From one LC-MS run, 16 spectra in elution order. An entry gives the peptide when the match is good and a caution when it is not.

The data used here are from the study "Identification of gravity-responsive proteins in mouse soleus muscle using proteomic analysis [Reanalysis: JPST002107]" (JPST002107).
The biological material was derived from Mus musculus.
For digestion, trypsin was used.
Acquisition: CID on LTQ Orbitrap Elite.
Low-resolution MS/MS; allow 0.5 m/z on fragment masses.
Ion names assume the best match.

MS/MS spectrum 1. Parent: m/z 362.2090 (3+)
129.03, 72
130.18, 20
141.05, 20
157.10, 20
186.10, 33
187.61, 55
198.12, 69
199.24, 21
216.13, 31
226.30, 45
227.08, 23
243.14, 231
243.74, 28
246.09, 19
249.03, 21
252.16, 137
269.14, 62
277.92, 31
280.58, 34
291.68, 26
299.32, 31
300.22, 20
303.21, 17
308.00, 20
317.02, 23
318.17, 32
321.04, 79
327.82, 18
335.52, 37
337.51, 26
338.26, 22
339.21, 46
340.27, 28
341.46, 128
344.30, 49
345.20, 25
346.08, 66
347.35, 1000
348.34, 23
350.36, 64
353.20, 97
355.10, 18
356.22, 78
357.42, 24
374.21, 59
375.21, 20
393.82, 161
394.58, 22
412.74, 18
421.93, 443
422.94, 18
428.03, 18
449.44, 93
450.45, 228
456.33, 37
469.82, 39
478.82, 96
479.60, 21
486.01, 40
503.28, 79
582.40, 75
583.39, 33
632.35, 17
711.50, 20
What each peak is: nothing assigned
Proposed sequence: no confident match

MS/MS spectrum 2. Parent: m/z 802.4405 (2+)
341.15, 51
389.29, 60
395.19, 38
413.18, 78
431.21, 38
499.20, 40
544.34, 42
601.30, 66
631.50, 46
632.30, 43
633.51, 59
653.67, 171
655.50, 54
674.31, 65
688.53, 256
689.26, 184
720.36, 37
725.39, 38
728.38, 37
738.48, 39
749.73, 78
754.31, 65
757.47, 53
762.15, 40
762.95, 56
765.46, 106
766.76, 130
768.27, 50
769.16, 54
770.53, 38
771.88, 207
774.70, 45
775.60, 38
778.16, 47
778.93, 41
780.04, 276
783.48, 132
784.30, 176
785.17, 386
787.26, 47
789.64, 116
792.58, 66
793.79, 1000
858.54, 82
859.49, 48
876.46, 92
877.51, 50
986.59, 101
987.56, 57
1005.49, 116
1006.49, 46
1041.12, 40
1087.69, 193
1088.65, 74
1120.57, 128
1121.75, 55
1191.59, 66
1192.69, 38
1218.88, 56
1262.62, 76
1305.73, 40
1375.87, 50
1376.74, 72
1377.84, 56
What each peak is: {"y3": 389.29, "y8": 986.59, "y9": 1087.69, "y9^2": 544.34, "y11": 1305.73, "y11^2": 653.67, "y12": 1376.74, "y12^2": 689.26, "y13^2": 738.48, "y7-H2O": 783.48, "y7-NH3": 784.30, "b5-H2O": 499.20, "b6-NH3": 601.30, "b7-H2O": 785.17, "p-H2O^2": 793.79, "y8 13C": 987.56, "y9 13C": 1088.65, "y12 13C": 1377.84}
Proposed sequence: QVASMTK[Carbamidomethyl]PTTIIEK
Conf.: 40%
Lower-ranked matches: QVASMTKPTTIIE[Carbamidomethyl]K (15%)
Same sequence; the site is what is uncertain.

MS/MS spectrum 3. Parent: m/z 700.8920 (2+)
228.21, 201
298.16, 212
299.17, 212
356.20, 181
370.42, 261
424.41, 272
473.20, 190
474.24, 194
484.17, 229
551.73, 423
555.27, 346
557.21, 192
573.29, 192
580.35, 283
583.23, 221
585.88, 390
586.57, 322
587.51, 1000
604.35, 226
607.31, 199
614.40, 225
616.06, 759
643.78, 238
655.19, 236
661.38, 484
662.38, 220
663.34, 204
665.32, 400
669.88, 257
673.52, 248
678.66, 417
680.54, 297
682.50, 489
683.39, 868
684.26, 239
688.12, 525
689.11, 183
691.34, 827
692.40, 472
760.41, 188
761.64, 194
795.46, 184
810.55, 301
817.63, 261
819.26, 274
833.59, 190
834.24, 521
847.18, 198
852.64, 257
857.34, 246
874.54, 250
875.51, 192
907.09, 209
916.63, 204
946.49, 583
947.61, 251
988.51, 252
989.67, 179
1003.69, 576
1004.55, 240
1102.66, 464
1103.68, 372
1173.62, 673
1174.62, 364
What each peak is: nothing assigned
Proposed sequence: no confident match

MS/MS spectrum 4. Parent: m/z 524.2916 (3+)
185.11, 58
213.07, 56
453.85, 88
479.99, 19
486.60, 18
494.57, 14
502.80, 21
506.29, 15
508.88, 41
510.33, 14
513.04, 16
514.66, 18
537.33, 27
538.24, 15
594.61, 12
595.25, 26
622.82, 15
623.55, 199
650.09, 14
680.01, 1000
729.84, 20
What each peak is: {"y9^2": 537.33, "y11^2": 623.55, "y12^2": 680.01, "y12^3": 453.85, "y13^2": 729.84, "b2": 213.07, "a2": 185.11}
Proposed sequence: LVLGDN[Deamidated]SLAIRENR
Conf.: 20%
Lower-ranked matches: LVLGDNSLAIREN[Deamidated]R (20%)
Same sequence; the site is what is uncertain.

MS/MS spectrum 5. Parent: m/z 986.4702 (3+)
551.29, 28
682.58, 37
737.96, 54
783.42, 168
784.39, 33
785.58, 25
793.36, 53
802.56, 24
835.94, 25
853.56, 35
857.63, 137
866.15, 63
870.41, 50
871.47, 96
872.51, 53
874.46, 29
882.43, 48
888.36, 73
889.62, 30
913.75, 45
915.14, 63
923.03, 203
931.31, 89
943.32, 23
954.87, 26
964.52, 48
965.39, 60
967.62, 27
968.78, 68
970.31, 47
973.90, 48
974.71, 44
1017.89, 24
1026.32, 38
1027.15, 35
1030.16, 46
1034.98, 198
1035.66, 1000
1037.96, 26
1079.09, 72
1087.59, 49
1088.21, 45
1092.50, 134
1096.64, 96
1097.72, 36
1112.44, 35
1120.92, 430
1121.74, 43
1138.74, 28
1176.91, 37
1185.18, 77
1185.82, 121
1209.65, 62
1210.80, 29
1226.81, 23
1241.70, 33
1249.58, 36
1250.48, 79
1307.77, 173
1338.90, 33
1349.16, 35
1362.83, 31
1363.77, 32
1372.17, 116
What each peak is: {"y5": 551.29, "y7": 783.42, "y8": 882.43, "y10": 1096.64, "y13^2": 737.96, "y18^2": 1035.66, "y19^2": 1092.50, "y20^2": 1120.92, "y21^2": 1185.82, "y23^2": 1307.77, "y24^2": 1372.17, "b8": 888.36, "b16^2": 931.31, "b19^2": 1088.21, "b20^2": 1138.74, "y15-H2O^2": 857.63, "b8-H2O": 870.41, "b8-NH3": 871.47, "y7 13C": 784.39, "b8-NH3 13C": 872.51, "y10 13C": 1097.72}
Proposed sequence: LTEDEEGNPQLQQ[Deamidated]HQLITVTMSSDSR
Conf.: 30%
Lower-ranked matches: LTEDEEGNPQLQQHQLITVTMSSDSR with an M+1 precursor (25%); LTEDEEGNPQLQQHQ[Deamidated]LITVTMSSDSR (20%); LTEDEEGNPQLQ[Deamidated]QHQLITVTMSSDSR (10%)

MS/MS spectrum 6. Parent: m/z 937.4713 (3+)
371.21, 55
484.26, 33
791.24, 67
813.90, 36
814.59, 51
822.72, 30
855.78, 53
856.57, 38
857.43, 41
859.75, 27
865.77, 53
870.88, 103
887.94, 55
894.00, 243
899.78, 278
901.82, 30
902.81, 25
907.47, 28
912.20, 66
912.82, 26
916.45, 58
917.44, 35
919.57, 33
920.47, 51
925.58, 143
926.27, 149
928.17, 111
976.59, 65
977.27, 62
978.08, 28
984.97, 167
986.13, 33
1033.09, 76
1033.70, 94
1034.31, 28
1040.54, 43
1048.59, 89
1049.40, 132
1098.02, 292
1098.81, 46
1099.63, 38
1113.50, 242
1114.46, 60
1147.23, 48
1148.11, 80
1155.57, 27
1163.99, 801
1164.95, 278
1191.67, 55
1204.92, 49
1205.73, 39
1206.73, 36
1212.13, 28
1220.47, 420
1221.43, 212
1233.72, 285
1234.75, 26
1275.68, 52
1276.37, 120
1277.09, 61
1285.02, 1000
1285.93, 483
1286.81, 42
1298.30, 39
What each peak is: {"y7": 916.45, "y13^2": 813.90, "y14^2": 870.88, "y15^2": 928.17, "y16^2": 984.97, "y17^2": 1049.40, "y18^2": 1113.50, "y19^2": 1163.99, "y20^2": 1220.47, "y21^2": 1285.02, "y22^3": 899.78, "b3": 371.21, "b4": 484.26, "y21-H2O^2": 1276.37, "y22-H2O^3": 894.00, "y7 13C": 917.44}
Proposed sequence: IQEITEQ[Deamidated]LDITTSEYEKEKLNER
Conf.: 55%
Lower-ranked matches: IQEITEQLDITTSEYEKEKLN[Deamidated]ER (15%)
Same sequence; the site is what is uncertain.

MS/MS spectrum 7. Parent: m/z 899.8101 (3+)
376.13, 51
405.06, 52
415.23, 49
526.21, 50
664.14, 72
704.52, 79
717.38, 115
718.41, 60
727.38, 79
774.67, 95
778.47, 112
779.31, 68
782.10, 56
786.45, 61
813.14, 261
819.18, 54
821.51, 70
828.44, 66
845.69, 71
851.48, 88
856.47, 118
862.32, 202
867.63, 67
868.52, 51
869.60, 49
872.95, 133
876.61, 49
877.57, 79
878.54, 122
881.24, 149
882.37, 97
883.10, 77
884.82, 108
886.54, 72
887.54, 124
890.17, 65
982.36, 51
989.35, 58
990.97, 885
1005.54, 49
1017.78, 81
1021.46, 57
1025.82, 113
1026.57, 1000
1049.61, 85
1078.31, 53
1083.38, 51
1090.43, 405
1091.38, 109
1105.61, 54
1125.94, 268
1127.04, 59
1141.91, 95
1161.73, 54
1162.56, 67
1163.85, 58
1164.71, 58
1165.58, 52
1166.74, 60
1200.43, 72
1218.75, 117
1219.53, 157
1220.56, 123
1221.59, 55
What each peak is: {"y5": 415.23, "y8": 727.38, "y18^2": 990.97, "y19^2": 1026.57, "y20^2": 1090.43, "y21^2": 1125.94, "y24^3": 862.32, "b3": 376.13, "b7": 717.38, "b19^2": 1078.31, "b20^2": 1141.91, "b24^3": 851.48, "y23^2 or b22^2": 1219.53, "b7 13C": 718.41}
Proposed sequence: IFDAAKAPIQWEERN[Deamidated]VTAIQGPGGK
Conf.: 40%
Lower-ranked matches: IFDAAKAPIQ[Deamidated]WEERNVTAIQGPGGK (40%); IFDAAKAPIQWEERNVTAIQGPGGK with an M+1 precursor (10%)

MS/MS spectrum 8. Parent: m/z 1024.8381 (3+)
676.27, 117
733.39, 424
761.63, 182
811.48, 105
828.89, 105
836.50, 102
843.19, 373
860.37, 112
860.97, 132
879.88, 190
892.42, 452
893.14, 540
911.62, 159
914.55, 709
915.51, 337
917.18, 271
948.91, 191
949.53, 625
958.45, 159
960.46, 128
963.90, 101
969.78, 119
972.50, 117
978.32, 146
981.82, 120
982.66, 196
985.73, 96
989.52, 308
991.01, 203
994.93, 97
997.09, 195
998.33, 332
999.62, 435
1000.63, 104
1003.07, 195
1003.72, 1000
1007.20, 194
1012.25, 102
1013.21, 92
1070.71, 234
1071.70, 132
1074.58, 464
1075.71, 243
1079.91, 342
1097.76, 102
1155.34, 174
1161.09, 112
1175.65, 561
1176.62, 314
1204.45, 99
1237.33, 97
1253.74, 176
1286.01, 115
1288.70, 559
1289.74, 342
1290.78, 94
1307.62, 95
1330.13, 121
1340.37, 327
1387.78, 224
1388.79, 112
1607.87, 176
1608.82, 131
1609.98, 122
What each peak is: {"y9": 914.55, "y10": 1074.58, "y11": 1175.65, "y12": 1288.70, "y13": 1387.78, "y15": 1607.87, "y16^2": 860.97, "y25^3": 958.45, "b11^2": 676.27, "b13^2": 761.63, "b14^2": 843.19, "b15^2": 892.42, "b16^2": 948.91, "b17^2": 999.62, "b18^2": 1079.91, "b18-H2O^2": 1070.71, "y9 13C": 915.51, "y10 13C": 1075.71, "y11 13C": 1176.62, "y12 13C": 1289.74, "y13 13C": 1388.79, "y15 13C": 1608.82}
Proposed sequence: KAGHPFM[Oxidation]WNEHLGYVLTC[Carbamidomethyl]PSNLGTGLR with an M+1 precursor
Conf.: 80%
Lower-ranked matches: KAGHPFM[Oxidation]WN[Deamidated]EHLGYVLTC[Carbamidomethyl]PSNLGTGLR (5%)
Either deamidation, or the instrument picked a heavier isotope.

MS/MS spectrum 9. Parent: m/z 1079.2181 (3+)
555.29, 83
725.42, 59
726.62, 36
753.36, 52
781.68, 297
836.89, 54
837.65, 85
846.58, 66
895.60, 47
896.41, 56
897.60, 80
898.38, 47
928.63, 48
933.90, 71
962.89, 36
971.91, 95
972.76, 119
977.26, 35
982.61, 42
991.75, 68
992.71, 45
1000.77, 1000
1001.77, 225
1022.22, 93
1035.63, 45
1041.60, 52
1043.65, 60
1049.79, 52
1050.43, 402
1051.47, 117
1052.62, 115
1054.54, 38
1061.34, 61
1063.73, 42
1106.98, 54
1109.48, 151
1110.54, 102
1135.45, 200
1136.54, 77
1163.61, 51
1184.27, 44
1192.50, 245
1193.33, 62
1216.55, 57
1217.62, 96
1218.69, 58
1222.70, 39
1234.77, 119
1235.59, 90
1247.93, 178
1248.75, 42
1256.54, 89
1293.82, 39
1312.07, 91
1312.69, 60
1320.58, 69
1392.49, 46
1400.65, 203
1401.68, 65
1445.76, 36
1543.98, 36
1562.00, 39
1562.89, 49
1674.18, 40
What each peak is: nothing assigned
Proposed sequence: unknown

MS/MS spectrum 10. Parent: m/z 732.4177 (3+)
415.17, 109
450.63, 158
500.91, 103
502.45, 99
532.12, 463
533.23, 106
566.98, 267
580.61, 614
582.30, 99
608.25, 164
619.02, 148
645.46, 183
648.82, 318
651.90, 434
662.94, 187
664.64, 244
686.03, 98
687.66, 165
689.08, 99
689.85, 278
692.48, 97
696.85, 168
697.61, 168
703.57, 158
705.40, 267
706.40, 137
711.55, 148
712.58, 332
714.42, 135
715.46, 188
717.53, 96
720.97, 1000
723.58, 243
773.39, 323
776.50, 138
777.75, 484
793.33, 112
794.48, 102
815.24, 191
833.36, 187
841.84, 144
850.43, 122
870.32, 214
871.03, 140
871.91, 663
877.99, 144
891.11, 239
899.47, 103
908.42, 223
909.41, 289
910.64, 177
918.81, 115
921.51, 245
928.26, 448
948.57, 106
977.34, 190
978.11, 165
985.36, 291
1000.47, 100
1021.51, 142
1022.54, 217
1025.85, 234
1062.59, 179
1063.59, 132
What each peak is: {"y7": 705.40, "y8": 899.47, "y9": 1000.47, "y12^2": 664.64, "y13^2": 720.97, "y14^2": 777.75, "y15^2": 841.84, "y16^2": 870.32, "y16^3": 580.61, "y18^2": 977.34, "y18^3": 651.90, "b12^2": 648.82, "y7 13C": 706.40}
Proposed sequence: ELVDGKLILTLTH[Carbamidomethyl]GSVVSTR
Conf.: 65%

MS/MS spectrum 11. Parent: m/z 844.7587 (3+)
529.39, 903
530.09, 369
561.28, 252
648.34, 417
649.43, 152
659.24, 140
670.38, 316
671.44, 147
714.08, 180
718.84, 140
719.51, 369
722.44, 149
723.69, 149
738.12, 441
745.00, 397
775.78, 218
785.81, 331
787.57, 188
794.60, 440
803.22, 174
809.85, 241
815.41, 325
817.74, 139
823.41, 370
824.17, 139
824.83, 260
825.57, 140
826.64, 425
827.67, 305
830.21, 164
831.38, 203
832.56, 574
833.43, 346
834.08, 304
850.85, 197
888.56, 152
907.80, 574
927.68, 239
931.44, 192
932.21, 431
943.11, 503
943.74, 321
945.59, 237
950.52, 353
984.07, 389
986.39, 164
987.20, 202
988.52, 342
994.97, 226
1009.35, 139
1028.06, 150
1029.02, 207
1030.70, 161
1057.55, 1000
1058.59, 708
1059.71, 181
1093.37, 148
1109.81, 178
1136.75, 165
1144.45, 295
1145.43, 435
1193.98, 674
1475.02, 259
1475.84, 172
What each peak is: nothing assigned
Proposed sequence: no confident match

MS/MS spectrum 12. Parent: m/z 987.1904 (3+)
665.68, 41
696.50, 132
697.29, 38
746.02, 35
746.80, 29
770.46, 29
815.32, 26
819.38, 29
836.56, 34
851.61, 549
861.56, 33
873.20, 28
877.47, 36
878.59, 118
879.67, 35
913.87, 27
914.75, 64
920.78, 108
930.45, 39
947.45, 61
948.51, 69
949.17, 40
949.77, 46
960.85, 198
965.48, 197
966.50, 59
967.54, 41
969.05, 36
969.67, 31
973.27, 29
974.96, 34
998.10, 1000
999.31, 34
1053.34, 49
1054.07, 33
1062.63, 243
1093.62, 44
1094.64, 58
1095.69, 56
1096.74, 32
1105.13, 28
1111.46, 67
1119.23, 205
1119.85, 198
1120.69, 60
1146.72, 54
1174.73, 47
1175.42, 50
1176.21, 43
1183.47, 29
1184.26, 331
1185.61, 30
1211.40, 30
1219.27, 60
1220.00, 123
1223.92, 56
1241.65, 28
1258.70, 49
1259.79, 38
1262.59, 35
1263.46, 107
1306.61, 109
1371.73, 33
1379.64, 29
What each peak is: {"y8": 878.59, "y15^2": 851.61, "y17^2": 949.77, "y18^2": 998.10, "y20^2": 1119.85, "y21^2": 1184.26, "y22^2": 1220.00, "y23^2": 1263.46, "y24^2": 1306.61, "y25^3": 920.78, "b9": 965.48, "b12": 1258.70, "b10 or y19^2": 1062.63, "y8 13C": 879.67, "b9 13C": 966.50, "b12 13C": 1259.79}
Proposed sequence: SLFSSAENEPPVPLVGN[Deamidated]WRPPQPVKGR
Conf.: 20%
Lower-ranked matches: SLFSSAENEPPVPLVGNWRPPQ[Deamidated]PVKGR (10%)
Same sequence; the site is what is uncertain.

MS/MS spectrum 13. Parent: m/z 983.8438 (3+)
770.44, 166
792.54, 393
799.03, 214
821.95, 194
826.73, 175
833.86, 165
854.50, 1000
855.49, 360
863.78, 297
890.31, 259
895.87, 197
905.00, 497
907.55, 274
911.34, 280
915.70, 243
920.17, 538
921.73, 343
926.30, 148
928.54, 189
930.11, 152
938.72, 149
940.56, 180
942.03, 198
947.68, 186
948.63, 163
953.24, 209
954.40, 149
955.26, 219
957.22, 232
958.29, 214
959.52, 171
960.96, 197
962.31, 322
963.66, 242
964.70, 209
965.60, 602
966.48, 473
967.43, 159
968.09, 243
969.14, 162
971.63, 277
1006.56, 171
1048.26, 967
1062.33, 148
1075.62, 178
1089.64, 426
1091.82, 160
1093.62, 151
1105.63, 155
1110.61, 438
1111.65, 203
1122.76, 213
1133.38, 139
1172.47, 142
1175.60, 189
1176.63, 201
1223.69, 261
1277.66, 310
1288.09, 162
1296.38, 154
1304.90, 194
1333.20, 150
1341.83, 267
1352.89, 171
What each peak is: {"y8": 854.50, "y10": 1110.61, "y11": 1223.69, "y12": 1352.89, "y18^2": 1006.56, "y25^2": 1304.90, "y26^2": 1333.20, "y27^3": 921.73, "b17^2": 799.03, "b19^2": 920.17, "b21^2": 1048.26, "y8 13C": 855.49, "y10 13C": 1111.65}
Proposed sequence: GEPGAGSPVKGC[Carbamidomethyl]TGDLLEIQQPVDLAALR with an M+1 precursor
Conf.: 90%

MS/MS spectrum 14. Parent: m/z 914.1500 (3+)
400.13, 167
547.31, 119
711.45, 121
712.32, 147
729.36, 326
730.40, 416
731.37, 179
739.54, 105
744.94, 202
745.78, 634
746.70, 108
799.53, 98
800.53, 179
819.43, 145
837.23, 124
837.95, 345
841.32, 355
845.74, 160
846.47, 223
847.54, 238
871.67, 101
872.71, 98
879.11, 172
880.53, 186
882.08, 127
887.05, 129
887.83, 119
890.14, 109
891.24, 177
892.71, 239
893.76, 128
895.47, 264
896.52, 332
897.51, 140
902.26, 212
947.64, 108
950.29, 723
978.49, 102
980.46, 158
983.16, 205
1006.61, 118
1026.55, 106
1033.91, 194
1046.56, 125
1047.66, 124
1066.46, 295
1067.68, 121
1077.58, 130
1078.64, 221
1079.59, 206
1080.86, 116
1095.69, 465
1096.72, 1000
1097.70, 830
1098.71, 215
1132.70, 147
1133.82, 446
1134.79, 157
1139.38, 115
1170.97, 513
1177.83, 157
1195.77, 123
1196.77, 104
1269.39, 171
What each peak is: {"y4": 400.13, "y5": 547.31, "y8": 846.47, "y10": 1046.56, "y11": 1133.82, "y20^2": 950.29, "y21^2": 1006.61, "b8": 841.32, "b11": 1066.46, "b16^2": 739.54, "b18^2": 847.54, "b19^2": 891.24, "b20^2": 947.64, "b21^2": 983.16, "b23^2": 1096.72, "b24^2": 1170.97, "b10-NH3": 978.49, "b16-H2O^2": 730.40, "b19-H2O^2": 882.08, "y11 13C": 1134.79}
Proposed sequence: AGQRESVLPGAPGSGLESSLAEVFPVGK with an M+1 precursor
Conf.: 90%

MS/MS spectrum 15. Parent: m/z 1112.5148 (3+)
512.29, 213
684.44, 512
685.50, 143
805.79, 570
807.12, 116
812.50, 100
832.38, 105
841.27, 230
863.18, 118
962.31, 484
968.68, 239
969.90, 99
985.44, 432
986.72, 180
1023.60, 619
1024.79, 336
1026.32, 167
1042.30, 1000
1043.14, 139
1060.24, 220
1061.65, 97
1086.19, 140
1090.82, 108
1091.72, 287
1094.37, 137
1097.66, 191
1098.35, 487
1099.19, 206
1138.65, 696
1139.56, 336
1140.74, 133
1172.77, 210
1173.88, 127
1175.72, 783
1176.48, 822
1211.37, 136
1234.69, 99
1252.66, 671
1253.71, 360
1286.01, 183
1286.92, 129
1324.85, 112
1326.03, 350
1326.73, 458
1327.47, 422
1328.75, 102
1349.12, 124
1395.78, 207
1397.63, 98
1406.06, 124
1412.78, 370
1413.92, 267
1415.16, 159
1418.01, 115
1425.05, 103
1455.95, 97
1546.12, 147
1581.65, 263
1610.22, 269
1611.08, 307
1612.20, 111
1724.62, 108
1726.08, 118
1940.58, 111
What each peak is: {"y6": 684.44, "y7": 812.50, "y9": 1023.60, "y9^2": 512.29, "y10": 1138.65, "y12": 1395.78, "y16^2": 962.31, "y17^2": 1042.30, "y20^2": 1175.72, "y21^2": 1211.37, "y24^2": 1406.06, "b10": 985.44, "b13": 1252.66, "b14": 1412.78, "b24^2": 1326.03, "b13-H2O": 1234.69, "y6 13C": 685.50, "y9 13C": 1024.79, "b13 13C": 1253.71, "b14 13C": 1413.92}
Proposed sequence: ALGALVDNC[Carbamidomethyl]APGLC[Carbamidomethyl]PDWEAWDPNQPVQNAR with an M+1 precursor
Conf.: 60%
Lower-ranked matches: ALGALVDN[Deamidated]C[Carbamidomethyl]APGLC[Carbamidomethyl]PDWEAWDPNQPVQNAR (15%)

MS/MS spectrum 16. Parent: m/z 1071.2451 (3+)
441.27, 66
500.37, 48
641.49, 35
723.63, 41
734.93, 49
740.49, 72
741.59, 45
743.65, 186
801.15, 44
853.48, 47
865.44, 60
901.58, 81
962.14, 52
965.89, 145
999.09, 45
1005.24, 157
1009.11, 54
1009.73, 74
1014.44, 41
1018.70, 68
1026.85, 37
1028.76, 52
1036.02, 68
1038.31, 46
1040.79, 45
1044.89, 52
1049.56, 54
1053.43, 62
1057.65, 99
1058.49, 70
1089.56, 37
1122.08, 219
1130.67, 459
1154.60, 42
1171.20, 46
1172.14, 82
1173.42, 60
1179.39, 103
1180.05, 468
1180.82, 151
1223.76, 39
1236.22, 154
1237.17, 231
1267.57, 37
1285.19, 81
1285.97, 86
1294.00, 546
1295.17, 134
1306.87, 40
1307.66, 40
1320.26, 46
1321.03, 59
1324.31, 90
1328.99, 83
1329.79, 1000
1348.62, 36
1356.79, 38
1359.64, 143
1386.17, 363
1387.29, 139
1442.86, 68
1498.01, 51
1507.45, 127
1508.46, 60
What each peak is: {"y4": 500.37, "y8": 1028.76, "y12^2": 743.65, "y13^2": 801.15, "y14^2": 865.44, "y16^2": 965.89, "y17^2": 1009.11, "y19^2": 1130.67, "y20^2": 1180.05, "y22^2": 1294.00, "y23^2": 1329.79, "y24^2": 1386.17, "y25^2": 1442.86, "y26^2": 1507.45, "y26^3": 1005.24, "b4": 441.27, "b7": 740.49, "b8": 853.48, "b24^2": 1356.79, "y18-H2O^2": 1057.65, "y22-H2O^2": 1285.19, "b7 13C": 741.59}
Proposed sequence: VVELLADIVQN[Deamidated]SSLEDSQIEKERDVILR
Conf.: 60%
Lower-ranked matches: VVELLADIVQ[Deamidated]NSSLEDSQIEKERDVILR (30%); VVELLADIVQNSSLEDSQ[Deamidated]IEKERDVILR (5%)
Same sequence; the site is what is uncertain.